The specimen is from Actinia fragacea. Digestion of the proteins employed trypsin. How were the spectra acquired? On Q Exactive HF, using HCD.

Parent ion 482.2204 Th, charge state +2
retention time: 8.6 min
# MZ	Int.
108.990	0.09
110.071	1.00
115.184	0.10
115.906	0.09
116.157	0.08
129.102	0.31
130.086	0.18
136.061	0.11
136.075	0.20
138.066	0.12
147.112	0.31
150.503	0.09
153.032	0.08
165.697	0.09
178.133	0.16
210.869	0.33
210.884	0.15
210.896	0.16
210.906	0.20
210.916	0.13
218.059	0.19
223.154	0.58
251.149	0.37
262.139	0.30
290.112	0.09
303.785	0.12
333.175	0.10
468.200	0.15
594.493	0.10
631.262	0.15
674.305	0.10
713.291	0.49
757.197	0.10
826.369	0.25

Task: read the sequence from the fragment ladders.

Neutral mass 962.426 Da (precursor m/z 482.2204, 2+).

Take water plus a proton (19.018) as the start and read the y series from the C-terminus:
y1 147.112: +128.094 = K
y2 262.139: +115.027 = D
y3 333.175: +71.036 = A
y? 713.291: +380.116 = unidentified residues
y? 826.369: +113.078 = L/I
Last y ion to MH+: 137.06 = H

b ions read from the N-terminal end; the starting point is a proton (1.007):
b2 251.149: +250.142 = possibly H + L/I
b4 468.200: +217.051 = possibly C(+57.02) + G
b5 631.262: +163.062 = Y
Beyond the last b ion, up to the whole peptide (MH+, less water): 314.16 = possibly K + W

So far the sequence reads HL[217.051 Da]YADK, with masses in place of the unread parts. Read L as L or I.

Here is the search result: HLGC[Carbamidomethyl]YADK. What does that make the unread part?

217.051: GC[Carbamidomethyl], 217.052 by calculation
Total: 962.428 Da calculated, 962.426 Da from the precursor.

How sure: 0.99
Marked peaks: 110.071 (imm(H)); 129.102 (y1-H2O); 130.086 (y1-NH3); 136.075 (imm(Y)); 147.112 (y1); 218.059 (internal GC[Carbamidomethyl]); 223.154 (a2); 251.149 (b2); 262.139 (y2); 333.175 (y3); 468.200 (b4); 631.262 (b5); 713.291 (y6); 826.369 (y7)